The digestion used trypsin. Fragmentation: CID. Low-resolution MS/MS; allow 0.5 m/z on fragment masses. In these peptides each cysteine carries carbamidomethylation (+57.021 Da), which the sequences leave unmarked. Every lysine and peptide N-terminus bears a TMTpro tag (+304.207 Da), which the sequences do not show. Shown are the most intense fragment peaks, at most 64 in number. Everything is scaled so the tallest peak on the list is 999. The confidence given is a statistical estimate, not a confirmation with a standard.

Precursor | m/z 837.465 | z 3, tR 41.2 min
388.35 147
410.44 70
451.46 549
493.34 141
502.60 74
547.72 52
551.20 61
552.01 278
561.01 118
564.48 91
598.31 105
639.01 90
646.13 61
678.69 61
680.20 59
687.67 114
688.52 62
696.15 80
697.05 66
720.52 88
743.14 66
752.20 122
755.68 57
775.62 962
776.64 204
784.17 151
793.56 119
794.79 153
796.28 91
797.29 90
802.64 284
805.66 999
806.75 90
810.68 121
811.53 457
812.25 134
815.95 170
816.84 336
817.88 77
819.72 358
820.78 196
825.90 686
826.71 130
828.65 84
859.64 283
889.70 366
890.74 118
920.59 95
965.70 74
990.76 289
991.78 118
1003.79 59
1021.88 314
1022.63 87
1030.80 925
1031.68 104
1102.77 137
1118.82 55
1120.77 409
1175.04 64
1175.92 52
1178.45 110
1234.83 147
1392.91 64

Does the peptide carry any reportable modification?
No reportable modification.

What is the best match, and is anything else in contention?
TQADVTTVNGTQTNPNIK
Est. probability: 99%

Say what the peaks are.
451.46 [y1]; 564.48 [y2]; 678.69 [y3]; 775.62 [y4]; 388.35 [y4++]; 889.70 [y5]; 990.76 [y6]; 1118.82 [y7]; 639.01 [y9++]; 696.15 [y10++]; 796.28 [y12++]; 720.52 [b4]; 819.72 [b5]; 410.44 [b5++]; 920.59 [b6]; 1120.77 [b8]; 561.01 [b8++]; 1234.83 [b9]; 1392.91 [b11]; 811.53 [b13++]; 1030.80 [b17++]; 1003.79 [b7-H2O]; 1102.77 [b8-H2O]; 752.20 [b12-H2O++]; 859.64 [b14-H2O++]; 802.64 [b13-H2O++ or b5-NH3]; 1021.88 [b17-H2O++ or b7]; 776.64 [y4 iso1]; 820.78 [b5 iso1]; 890.74 [y5 iso1]; 991.78 [y6 iso1]

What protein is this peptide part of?
Cytoskeleton-associated protein 2-like (CKAP2L, Q8IYA6), residues 439 to 456.

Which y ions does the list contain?
y1, y2, y3, y4, y5, y6, y7, y9, y10 and y12.